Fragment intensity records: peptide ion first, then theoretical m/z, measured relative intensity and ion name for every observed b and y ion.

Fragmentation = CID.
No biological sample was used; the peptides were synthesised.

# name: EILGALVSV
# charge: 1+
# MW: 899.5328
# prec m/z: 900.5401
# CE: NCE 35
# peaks
484.277; 90 (b5)
545.329; 30 (y6)
597.361; 310 (b6)
658.413; 100 (y7)
696.429; 1000 (b7)
783.461; 390 (b8)
$$$$

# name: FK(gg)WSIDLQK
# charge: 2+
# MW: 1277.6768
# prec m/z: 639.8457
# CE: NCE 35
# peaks
275.171; 30 (y2)
388.255; 130 (y3)
390.214; 300 (b2)
445.243; 20 (y7^2)
446.222; 10 (b6^2)
503.282; 250 (y4)
566.793; 150 (b8^2)
576.293; 240 (b3)
616.366; 170 (y5)
663.325; 30 (b4)
703.398; 290 (y6)
776.409; 140 (b5)
889.478; 1000 (y7)
891.436; 110 (b6)
1004.520; 70 (b7)
1131.616; 10 (y8)
1132.579; 140 (b8)
$$$$

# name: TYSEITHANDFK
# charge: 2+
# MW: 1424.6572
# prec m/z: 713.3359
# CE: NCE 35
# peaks
265.118; 90 (b2)
294.181; 470 (y2)
352.150; 30 (b3)
409.208; 40 (y3)
416.695; 20 (b7^2)
473.243; 30 (y8^2)
481.193; 90 (b4)
523.251; 130 (y4)
537.764; 40 (y9^2)
566.749; 50 (b10^2)
581.280; 800 (y10^2)
594.288; 330 (y5)
640.283; 20 (b11^2)
662.812; 140 (y11^2)
695.325; 230 (b6)
731.347; 350 (y6)
832.395; 870 (y7)
903.421; 140 (b8)
945.479; 310 (y8)
1017.464; 70 (b9)
1074.521; 110 (y9)
1132.491; 1000 (b10)
1161.553; 420 (y10)
1279.559; 160 (b11)
$$$$

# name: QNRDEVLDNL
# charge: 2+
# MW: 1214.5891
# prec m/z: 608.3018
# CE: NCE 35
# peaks
246.145; 636 (y2)
361.172; 364 (y3)
474.256; 545 (y4)
485.733; 636 (b8^2)
514.237; 273 (b4)
542.755; 818 (b9^2)
544.273; 636 (y9^2)
573.324; 455 (y5)
643.279; 182 (b5)
742.348; 909 (b6)
855.432; 1000 (b7)
970.459; 636 (b8)
$$$$

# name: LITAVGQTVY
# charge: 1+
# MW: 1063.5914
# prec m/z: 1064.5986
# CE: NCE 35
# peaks
399.260; 16 (b4)
498.329; 129 (b5)
510.256; 65 (y4)
555.350; 48 (b6)
567.277; 97 (y5)
666.346; 129 (y6)
683.409; 194 (b7)
737.383; 210 (y7)
784.456; 436 (b8)
838.430; 145 (y8)
883.525; 1000 (b9)
$$$$

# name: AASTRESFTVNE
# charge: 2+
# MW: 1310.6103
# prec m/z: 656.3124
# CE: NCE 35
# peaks
262.103; 360 (y2)
361.172; 80 (y3)
462.219; 200 (y4)
476.230; 40 (b9^2)
487.262; 60 (b5)
525.764; 100 (b10^2)
541.759; 20 (y9^2)
582.786; 320 (b11^2)
585.275; 130 (y10^2)
609.288; 110 (y5)
616.305; 130 (b6)
620.794; 60 (y11^2)
696.320; 40 (y6)
703.337; 160 (b7)
825.362; 40 (y7)
850.405; 510 (b8)
951.453; 260 (b9)
981.464; 10 (y8)
1050.521; 1000 (b10)
1082.511; 10 (y9)
1164.564; 30 (b11)
1169.543; 10 (y10)
$$$$

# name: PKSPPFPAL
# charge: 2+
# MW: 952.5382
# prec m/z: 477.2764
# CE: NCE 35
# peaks
203.139; 39 (y2)
226.155; 392 (b2)
300.192; 961 (y3)
313.187; 137 (b3)
327.684; 59 (b6^2)
376.211; 235 (b7^2)
410.240; 59 (b4)
411.729; 1000 (b8^2)
428.750; 137 (y8^2)
447.260; 157 (y4)
507.293; 39 (b5)
544.313; 118 (y5)
641.366; 274 (y6)
654.361; 1000 (b6)
728.398; 588 (y7)
822.451; 98 (b8)
856.493; 39 (y8)
$$$$

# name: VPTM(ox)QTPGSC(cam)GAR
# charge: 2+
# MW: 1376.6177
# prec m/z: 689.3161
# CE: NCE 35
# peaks
298.176; 16 (b3)
303.178; 16 (y3)
445.212; 31 (b4)
463.208; 47 (y4)
540.732; 62 (y10^2)
550.240; 94 (y5)
573.270; 94 (b5)
591.255; 78 (y11^2)
607.262; 156 (y6)
639.782; 938 (y12^2)
674.318; 172 (b6)
704.314; 1000 (y7)
805.362; 344 (y8)
915.424; 31 (b9)
933.421; 203 (y9)
1080.456; 78 (y10)
1181.504; 125 (y11)
1203.513; 16 (b12)
$$$$

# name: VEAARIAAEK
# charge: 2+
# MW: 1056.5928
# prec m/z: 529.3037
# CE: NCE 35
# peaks
229.118; 129 (b2)
276.155; 65 (y2)
300.155; 32 (b3)
347.193; 129 (y3)
415.248; 807 (y8^2)
418.230; 129 (y4)
456.251; 32 (b9^2)
479.769; 323 (y9^2)
640.378; 97 (b6)
687.415; 65 (y6)
711.415; 290 (b7)
758.452; 97 (y7)
782.452; 452 (b8)
829.489; 419 (y8)
911.495; 1000 (b9)
958.532; 65 (y9)
$$$$

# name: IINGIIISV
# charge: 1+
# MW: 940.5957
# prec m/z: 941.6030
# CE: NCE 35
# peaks
341.218; 20 (b3)
398.240; 260 (b4)
431.286; 30 (y4)
511.324; 440 (b5)
544.370; 20 (y5)
601.392; 20 (y6)
624.408; 1000 (b6)
715.435; 120 (y7)
737.492; 780 (b7)
824.524; 560 (b8)
828.519; 10 (y8)
$$$$

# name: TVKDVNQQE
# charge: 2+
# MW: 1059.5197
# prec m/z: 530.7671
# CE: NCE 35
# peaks
201.123; 210 (b2)
222.626; 20 (b4^2)
276.119; 150 (y2)
329.218; 100 (b3)
393.211; 160 (b7^2)
404.178; 120 (y3)
430.709; 70 (y7^2)
444.245; 100 (b4)
457.241; 1000 (b8^2)
480.243; 50 (y8^2)
518.221; 300 (y4)
543.314; 380 (b5)
657.357; 190 (b6)
732.316; 330 (y6)
785.415; 470 (b7)
860.411; 740 (y7)
913.474; 530 (b8)
$$$$

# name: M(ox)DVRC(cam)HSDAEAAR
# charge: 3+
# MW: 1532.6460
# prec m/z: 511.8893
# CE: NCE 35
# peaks
175.119; 77 (y1)
263.070; 231 (b2)
317.193; 308 (y3)
362.138; 346 (b3)
408.168; 769 (b6^2)
428.699; 115 (y8^2)
446.236; 346 (y4)
451.684; 731 (b7^2)
517.273; 500 (y5)
518.239; 154 (b4)
544.716; 154 (b9^2)
586.765; 269 (y10^2)
609.237; 269 (b10^2)
632.300; 884 (y6)
636.299; 538 (y11^2)
644.756; 192 (b11^2)
678.270; 77 (b5)
680.274; 154 (b12^2)
693.813; 192 (y12^2)
719.332; 1000 (y7)
815.329; 115 (b6)
$$$$

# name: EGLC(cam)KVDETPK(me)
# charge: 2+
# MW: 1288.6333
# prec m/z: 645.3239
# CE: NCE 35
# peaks
187.071; 10 (b2)
258.181; 190 (y2)
294.644; 30 (b5^2)
300.155; 40 (b3)
302.153; 70 (y5^2)
344.178; 30 (b6^2)
351.687; 20 (y6^2)
359.229; 300 (y3)
401.692; 30 (b7^2)
460.186; 50 (b4)
466.213; 50 (b8^2)
488.271; 440 (y4)
495.750; 170 (y8^2)
552.292; 110 (y9^2)
565.263; 110 (b10^2)
580.803; 1000 (y10^2)
588.281; 210 (b5)
603.298; 380 (y5)
687.349; 80 (b6)
702.367; 380 (y6)
802.376; 350 (b7)
830.462; 260 (y7)
931.419; 180 (b8)
990.492; 110 (y8)
1032.467; 110 (b9)
1129.519; 30 (b10)
$$$$